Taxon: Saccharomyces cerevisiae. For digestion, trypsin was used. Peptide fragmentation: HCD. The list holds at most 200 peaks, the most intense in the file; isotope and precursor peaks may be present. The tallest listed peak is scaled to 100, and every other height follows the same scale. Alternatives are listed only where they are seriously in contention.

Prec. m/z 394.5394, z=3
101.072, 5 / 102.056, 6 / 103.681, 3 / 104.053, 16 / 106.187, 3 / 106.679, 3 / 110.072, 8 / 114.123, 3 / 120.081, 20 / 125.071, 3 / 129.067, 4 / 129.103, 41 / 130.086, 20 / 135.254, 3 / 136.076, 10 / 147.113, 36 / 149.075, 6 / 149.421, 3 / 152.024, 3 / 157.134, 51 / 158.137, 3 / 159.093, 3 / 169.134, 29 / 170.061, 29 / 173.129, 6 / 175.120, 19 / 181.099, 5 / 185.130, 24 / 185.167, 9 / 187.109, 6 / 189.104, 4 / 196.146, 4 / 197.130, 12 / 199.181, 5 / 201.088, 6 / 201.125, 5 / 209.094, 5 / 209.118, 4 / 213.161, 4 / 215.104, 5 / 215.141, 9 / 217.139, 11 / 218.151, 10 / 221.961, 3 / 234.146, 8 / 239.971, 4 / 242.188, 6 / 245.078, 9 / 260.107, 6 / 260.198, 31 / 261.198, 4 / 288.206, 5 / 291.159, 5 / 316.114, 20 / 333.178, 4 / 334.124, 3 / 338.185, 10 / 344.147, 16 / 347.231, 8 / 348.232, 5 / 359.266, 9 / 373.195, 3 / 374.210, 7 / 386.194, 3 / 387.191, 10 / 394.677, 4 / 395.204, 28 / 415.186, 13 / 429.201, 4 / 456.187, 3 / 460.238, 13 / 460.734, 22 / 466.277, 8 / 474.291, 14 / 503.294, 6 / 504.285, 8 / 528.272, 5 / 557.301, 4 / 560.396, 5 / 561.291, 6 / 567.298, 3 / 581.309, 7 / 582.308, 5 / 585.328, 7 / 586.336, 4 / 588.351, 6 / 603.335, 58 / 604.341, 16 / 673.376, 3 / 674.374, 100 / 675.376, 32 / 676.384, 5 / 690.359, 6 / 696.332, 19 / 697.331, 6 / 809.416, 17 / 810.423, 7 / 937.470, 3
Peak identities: 101.072 immonium Q, 104.053 immonium M, 136.076 immonium Y, 175.120 y1, 217.139 a2, 291.159 y4++, 338.185 y2, 373.195 b3, 460.238 y7-H2O++, 460.734 y7-NH3++, 466.277 y3, 581.309 y4, 582.308 y4 M+1, 696.332 y5, 697.331 y5 M+1, 809.416 y6, 810.423 y6 M+1, 937.470 y7
Ranked matches:
1. LMQIDDKYR, probability 0.99
Modifications: none
Elemental formula: C51H84N14O16S
Theoretical neutral mass: 1180.5910 Da
Matched intensity: 17%
Bonds covered: 7 of 8
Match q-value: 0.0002
Observed mass: 1180.596 Da
Order not shown by the fragments: L1-M2